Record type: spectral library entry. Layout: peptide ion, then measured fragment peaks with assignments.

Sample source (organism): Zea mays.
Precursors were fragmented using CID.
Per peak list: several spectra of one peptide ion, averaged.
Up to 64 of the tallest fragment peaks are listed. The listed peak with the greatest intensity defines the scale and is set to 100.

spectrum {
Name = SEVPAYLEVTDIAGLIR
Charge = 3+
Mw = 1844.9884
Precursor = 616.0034
[217.077,17] "b2+";[316.145,12] "b3+";[332.154,24] "int(PAY)"
[417.241,10];[445.238,14] "int(PAYL)";[458.300,57] "y4+"
[484.232,10] "b5+";[529.337,96] "y5+";[546.284,8]
[548.227,7];[574.279,43] "int(PAYLE)";[619.301,5] "a6+"
[642.420,48] "y6+";[645.350,7];[647.293,27] "b6+"
[661.309,10];[674.351,11];[721.329,5]
[756.381,8];[757.445,77] "y7+";[760.377,21] "b7+"
[765.920,14] "y14++";[774.393,10];[790.352,11]
[815.458,6] "y15++";[858.492,100] "y8+";[871.407,12] "b8-H2O+"
[889.418,46] "b8+";[957.558,35] "y9+";[988.486,11] "b9+"
[1068.591,5] "y10-H2O+";[1086.600,23] "y10+";[1199.681,9] "y11+"
}
Reliability: 99%

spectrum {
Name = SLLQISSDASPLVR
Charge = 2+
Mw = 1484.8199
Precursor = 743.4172
[314.202,7] "b3+";[329.172,3] "int(QIS)";[331.229,7]
[442.257,26] "b4+";[484.317,13] "y4+";[514.284,3]
[527.346,6] "a5+";[555.342,17] "b5+";[571.350,13] "y5+"
[577.801,12] "y11-H2O++";[586.812,9] "y11++";[624.359,3] "b6-H2O+"
[642.383,22] "b6+";[643.363,13] "y12++";[643.849,4]
[691.386,4] "y13-NH3++";[734.899,3] "parent-NH3++";[745.337,8]
[745.394,16];[758.417,9];[780.354,14]
[800.901,6];[844.442,42] "b8+";[893.424,11]
[907.454,12];[931.471,100] "y9+";[1040.508,8]
[1043.548,11];[1044.551,43] "y10+";[1059.582,7]
[1155.578,7] "y11-NH3+";[1171.629,4];[1172.615,14] "y11+"
}
Reliability: 99%

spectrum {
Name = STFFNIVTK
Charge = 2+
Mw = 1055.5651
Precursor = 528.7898
[221.123,4];[246.104,4];[248.156,10] "y2+"
[262.114,6] "int(FN)";[267.143,7] "int(FF-CO)";[295.135,8] "int(FF)"
[318.138,10] "b3-H2O+";[327.195,4] "int(NIV)";[336.147,2] "b3+"
[341.173,3];[347.222,15] "y3+";[375.196,11] "int(FNI)"
[409.179,24] "int(FFN)";[419.754,3];[428.205,4]
[434.746,6] "y7++";[446.272,4];[460.305,10] "y4+"
[474.261,5] "int(FNIV)";[476.259,2] "y8-H2O++";[477.240,2]
[481.306,7];[487.279,9];[494.268,10]
[498.330,36];[508.249,3];[510.225,3] "int(TFFN)"
[519.777,7] "parent-H2O++";[520.312,3];[522.263,15] "int(FFNI)"
[557.318,5] "y5-NH3+";[561.240,2];[574.347,47] "y5+"
[575.309,4];[579.245,2] "b5-H2O+";[585.316,4]
[593.335,3];[597.260,2] "b5+";[605.304,3]
[611.416,12];[621.331,10];[623.311,2]
[674.321,4];[675.315,3];[691.369,13]
[698.448,24];[703.399,3] "y6-H2O+";[704.389,4] "y6-NH3+"
[710.343,3] "b6+";[721.413,100] "y6+";[723.417,12]
[732.378,3];[755.469,42];[790.431,12]
[812.493,4];[838.500,8];[839.493,4]
[850.472,3] "y7-H2O+";[851.464,3] "y7-NH3+";[853.483,4]
[856.511,79];[868.479,89] "y7+";[960.537,6]
[969.532,5] "y8+"
}
Reliability: 99%